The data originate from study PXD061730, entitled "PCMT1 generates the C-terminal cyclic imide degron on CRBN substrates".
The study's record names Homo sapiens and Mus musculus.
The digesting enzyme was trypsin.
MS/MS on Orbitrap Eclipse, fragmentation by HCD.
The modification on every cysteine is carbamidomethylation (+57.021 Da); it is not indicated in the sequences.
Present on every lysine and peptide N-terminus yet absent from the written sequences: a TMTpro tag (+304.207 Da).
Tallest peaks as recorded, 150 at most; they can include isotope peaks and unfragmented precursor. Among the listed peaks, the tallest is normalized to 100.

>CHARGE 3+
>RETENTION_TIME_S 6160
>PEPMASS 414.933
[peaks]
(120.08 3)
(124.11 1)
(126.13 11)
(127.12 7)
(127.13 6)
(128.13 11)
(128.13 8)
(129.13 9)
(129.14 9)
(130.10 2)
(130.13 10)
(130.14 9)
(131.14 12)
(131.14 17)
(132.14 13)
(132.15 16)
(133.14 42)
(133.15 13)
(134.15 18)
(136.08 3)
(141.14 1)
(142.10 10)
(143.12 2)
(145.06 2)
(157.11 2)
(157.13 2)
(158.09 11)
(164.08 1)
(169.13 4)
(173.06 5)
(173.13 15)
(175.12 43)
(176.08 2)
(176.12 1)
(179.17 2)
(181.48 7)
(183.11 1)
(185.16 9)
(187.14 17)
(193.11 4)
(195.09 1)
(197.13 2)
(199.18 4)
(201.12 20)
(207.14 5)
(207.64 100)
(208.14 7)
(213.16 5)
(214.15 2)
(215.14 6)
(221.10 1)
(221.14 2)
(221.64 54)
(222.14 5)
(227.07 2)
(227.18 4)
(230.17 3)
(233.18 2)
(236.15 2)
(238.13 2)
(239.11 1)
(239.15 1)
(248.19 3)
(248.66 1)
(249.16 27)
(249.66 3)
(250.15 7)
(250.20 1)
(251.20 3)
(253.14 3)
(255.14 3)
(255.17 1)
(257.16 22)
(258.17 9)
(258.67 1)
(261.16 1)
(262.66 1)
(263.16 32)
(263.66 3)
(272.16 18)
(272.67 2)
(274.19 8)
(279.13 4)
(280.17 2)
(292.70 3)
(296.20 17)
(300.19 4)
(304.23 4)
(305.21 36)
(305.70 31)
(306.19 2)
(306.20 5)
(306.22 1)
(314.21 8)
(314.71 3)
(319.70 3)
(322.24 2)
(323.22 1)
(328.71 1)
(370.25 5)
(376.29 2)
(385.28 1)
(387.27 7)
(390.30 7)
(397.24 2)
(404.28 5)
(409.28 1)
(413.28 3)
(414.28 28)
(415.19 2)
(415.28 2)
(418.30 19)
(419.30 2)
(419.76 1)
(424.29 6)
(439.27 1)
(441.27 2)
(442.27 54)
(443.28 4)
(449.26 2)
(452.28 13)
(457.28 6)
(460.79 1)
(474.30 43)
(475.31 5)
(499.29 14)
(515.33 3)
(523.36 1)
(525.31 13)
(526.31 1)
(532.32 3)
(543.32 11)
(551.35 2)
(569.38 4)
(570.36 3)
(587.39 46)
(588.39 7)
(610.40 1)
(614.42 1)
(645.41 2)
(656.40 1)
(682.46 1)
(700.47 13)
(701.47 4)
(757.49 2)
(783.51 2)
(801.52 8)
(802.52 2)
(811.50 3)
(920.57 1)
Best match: HTLLSLVR (99%)
Molecular formula: C50[13C]7H100N14[15N]2O14 | Backbone bonds with an ion: 7 of 7 | Order taken from the database: none
Assigned peaks:
- reporter, 126.13
- reporter, 127.12
- reporter, 127.13
- reporter, 128.13
- reporter, 128.13
- reporter, 129.13
- reporter, 129.14
- reporter, 130.13
- reporter, 130.14
- reporter, 131.14
- reporter, 131.14
- reporter, 132.14
- reporter, 132.15
- reporter, 133.14
- reporter, 133.15
- reporter, 134.15
- y1-18, 157.11
- y1-17, 158.09
- internal LS-28, 173.13
- y1, 175.12
- y1 13C, 176.12
- internal LS-18, 183.11
- internal LV-28, 185.16
- internal TL-28, 187.14
- internal TL-18, 197.13
- internal LL-28, 199.18
- internal LS, 201.12
- internal LV, 213.16
- internal TL, 215.14
- b1^2, 221.64
- b1^2 13C, 222.14
- internal LL, 227.18
- y2-17, 257.16
- y2-17 13C, 258.17
- b2-18^2, 263.16
- b2-18^2 13C, 263.66
- b2^2, 272.16
- b2^2 13C, 272.67
- y2, 274.19
- internal LLS-18, 296.20
- internal SLV, 300.19
- whole tag, 305.21
- internal LLS, 314.21
- b3-18^2, 319.70
- b3^2, 328.71
- y3-17, 370.25
- y3, 387.27
- internal LSLV, 413.28
- b5-18^2, 419.76
- b1, 442.27
- b1 13C, 443.28
- y4-17, 457.28
- y4, 474.30
- y4 13C, 475.31
- a2, 515.33
- b2-18, 525.31
- b2-18 13C, 526.31
- b2, 543.32
- y5-18, 569.38
- y5-17, 570.36
- y5, 587.39
- y5 13C, 588.39
- b3, 656.40
- y6-18, 682.46
- y6, 700.47
- y6 13C, 701.47
- y7-18, 783.51
- y7, 801.52
- y7 13C, 802.52